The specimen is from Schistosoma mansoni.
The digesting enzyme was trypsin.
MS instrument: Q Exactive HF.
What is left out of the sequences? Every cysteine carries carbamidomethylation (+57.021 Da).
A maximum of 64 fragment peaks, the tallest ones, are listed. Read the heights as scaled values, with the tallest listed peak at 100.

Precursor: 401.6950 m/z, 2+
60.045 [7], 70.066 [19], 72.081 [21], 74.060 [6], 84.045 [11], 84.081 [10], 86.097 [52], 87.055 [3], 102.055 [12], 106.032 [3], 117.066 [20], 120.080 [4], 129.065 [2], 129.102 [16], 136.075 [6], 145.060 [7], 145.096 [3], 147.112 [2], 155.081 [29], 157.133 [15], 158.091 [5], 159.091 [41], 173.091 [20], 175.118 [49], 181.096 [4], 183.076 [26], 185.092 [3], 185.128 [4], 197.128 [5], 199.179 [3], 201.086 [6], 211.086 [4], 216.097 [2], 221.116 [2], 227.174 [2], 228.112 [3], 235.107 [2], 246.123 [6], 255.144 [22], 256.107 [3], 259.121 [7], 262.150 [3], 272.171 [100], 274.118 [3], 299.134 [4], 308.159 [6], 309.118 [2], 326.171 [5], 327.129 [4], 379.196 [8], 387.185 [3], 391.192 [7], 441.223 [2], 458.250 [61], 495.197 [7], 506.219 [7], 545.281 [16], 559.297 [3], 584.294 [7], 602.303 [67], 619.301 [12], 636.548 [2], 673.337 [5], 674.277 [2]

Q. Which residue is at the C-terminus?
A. Arginine [R].

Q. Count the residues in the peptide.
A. 7 residues in total.

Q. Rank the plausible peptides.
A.
  EAGSWPR (prob. 99%)

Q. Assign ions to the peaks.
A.
| m/z | ion |
|---|---|
| 175.118 | y1 |
| 272.171 | y2 |
| 458.250 | y3 |
| 545.281 | y4 |
| 602.303 | y5 |
| 673.337 | y6 |
| 201.086 | b2 |
| 158.091 | y1-NH3 |
| 255.144 | y2-NH3 |
| 441.223 | y3-NH3 |
| 584.294 | y5-H2O |
| 183.076 | b2-H2O |
| 327.129 | b4-H2O |
| 102.055 | a1 |
| 173.091 | a2 |
| 117.066 | int GS-CO |
| 129.065 | int AG |
| 145.060 | int GS |
| 216.097 | int AGS |
| 246.123 | int SW-CO |
| 256.107 | int SW-H2O |
| 274.118 | int SW |
| 60.045 | imm S |
| 70.066 | imm P |
| 84.045 | imm E-H2O |
| 159.091 | imm W |

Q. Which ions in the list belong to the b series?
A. b2.

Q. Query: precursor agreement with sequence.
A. Calc. m/z 401.6958, error -1.9 ppm.

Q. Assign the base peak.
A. The ion y2 accounts for m/z 272.171: the last 2 residues (PR), charge 1+.

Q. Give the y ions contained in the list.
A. y1, y2, y3, y4, y5 and y6.